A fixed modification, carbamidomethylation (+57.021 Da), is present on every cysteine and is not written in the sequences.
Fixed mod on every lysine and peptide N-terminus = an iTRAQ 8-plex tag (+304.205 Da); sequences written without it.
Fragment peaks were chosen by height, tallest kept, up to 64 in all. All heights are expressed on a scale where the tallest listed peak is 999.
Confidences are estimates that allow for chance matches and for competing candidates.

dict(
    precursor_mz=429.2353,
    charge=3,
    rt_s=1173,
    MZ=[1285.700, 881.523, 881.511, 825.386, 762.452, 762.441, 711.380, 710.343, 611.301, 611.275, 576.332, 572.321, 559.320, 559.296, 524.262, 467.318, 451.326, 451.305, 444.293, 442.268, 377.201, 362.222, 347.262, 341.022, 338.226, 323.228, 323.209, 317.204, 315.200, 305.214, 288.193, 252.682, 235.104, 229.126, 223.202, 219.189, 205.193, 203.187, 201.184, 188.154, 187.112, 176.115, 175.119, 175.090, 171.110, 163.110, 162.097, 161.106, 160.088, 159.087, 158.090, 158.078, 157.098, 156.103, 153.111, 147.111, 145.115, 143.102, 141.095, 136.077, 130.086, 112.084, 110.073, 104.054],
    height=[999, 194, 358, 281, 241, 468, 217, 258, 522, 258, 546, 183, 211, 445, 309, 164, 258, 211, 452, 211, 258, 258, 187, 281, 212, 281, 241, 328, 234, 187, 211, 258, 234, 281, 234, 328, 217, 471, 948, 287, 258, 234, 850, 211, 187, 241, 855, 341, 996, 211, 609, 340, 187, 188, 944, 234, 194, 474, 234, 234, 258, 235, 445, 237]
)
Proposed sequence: RDVSFMAR (prob. 99%)
Elemental formula: C48[13C]7H92N17[15N]O15S; Calculated mass: 1284.6915 Da; Precursor error: -5.8 ppm; Protein: Alpha-methylacyl-CoA racemase (SLC45A2, A0ABI7Y157); Residues: 41-48; Species: Felis catus; Precursor neutral mass: 1284.684 Da; Order not fixed by the main ion series: M6-A7
Marked peaks: 175.119 is y1 | 377.201 is y3 | 524.262 is y4 | 611.301 is y5 | 825.386 is y7 | 576.332 is b2 | 762.441 is b4 | 158.090 is y1-NH3 | 229.126 is y2-NH3 | 559.320 is b2-NH3 | 1285.700 is prec | 104.054 is immonium M | 305.214 is cleaved tag

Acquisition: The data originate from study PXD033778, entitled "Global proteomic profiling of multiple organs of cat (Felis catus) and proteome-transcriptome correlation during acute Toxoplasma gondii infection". The biological material was derived from Felis catus. The sample: time: 7 days post-infection. The protease here was trypsin. Measured on TripleTOF 5600.